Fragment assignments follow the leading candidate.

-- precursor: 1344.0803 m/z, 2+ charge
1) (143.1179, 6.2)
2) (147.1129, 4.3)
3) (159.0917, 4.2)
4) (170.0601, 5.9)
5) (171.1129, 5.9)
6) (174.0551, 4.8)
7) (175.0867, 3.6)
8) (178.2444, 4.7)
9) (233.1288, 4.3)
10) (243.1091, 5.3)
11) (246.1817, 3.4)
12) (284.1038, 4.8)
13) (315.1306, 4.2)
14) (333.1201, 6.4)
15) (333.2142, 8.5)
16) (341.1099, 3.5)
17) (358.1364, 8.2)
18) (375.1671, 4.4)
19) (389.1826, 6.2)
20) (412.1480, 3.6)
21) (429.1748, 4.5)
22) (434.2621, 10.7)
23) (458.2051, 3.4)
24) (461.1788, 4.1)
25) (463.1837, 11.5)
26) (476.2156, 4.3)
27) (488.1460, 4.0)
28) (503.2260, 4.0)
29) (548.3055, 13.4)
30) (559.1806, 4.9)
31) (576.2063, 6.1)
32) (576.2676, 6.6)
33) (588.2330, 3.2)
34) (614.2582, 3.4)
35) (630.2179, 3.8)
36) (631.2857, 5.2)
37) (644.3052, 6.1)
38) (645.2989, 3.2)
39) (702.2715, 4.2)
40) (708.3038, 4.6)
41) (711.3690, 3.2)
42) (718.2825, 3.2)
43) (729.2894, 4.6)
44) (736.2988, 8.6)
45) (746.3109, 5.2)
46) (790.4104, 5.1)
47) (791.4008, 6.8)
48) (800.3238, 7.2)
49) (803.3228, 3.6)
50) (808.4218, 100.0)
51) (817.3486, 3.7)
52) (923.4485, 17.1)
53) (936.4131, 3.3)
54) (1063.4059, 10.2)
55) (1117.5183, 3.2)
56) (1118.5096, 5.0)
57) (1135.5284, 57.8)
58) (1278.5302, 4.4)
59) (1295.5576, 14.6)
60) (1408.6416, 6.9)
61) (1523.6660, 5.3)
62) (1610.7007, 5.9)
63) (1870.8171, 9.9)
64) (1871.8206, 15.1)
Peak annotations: 147.1129 (y1 +K); 246.1817 (y2 +V); 333.2142 (y3 +S); 434.2621 (y4 +T); 548.3055 (y5 +N); 711.3690 (y6 +Y); 808.4218 (y7 +P); 923.4485 (y8 +D); 1135.5284 (y10 +PD); 1295.5576 (y11 +C(cam)); 1408.6416 (y12 +L); 1523.6660 (y13 +D); 1610.7007 (y14 +S); 1870.8171 (y16 +PY); 171.1129 (b2 +AV); 389.1826 (b3 +W(diox)); 503.2260 (b4 +N); 631.2857 (b5 +Q); 746.3109 (b6 +D); 817.3486 (b7 +A); 790.4104 (y7-H2O); 791.4008 (y7-NH3); 1117.5183 (y10-H2O); 1118.5096 (y10-NH3); 1278.5302 (y11-NH3); 614.2582 (b5-NH3); 729.2894 (b6-NH3); 800.3238 (b7-NH3); 143.1179 (a2); 243.1091 (int. NQ); 315.1306 (int. QDA); 333.1201 (int. W(diox)N); 358.1364 (int. NQD); 375.1671 (int. PYN); 429.1748 (int. NQDA); 461.1788 (int. W(diox)NQ); 463.1837 (int. PYSD); 476.2156 (int. PYNT); 488.1460 (int. C(cam)PDD); 576.2063 (int. W(diox)NQD); 576.2676 (int. PYSDL); 588.2330 (int. PDDPY); 702.2715 (int. PDDPYN); 736.2988 (int. PYSDLC(cam)); 159.0917 (imm W); 1871.8206 (y16 isotope)
First choice: AVW(diox)NQDAPYSDLC(cam)PDDPYNTSVK
How sure: 0.90
Alternatives: none found
Formula: C116H167N29O43S | Error: -1.2 ppm | Share of listed intensity explained: 84% | Neutral mass: 2686.146 Da

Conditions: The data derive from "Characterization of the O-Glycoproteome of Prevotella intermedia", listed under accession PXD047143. Sample organism: Prevotella intermedia ATCC 25611 = DSM 20706. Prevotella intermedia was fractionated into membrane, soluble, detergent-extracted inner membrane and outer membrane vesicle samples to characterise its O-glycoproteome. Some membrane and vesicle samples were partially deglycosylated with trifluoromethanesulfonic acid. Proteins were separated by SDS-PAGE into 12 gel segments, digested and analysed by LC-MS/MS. Sample details: strain: ATCC 25611. Proteins were digested with trypsin. Acquisition was done on Orbitrap Fusion Lumos.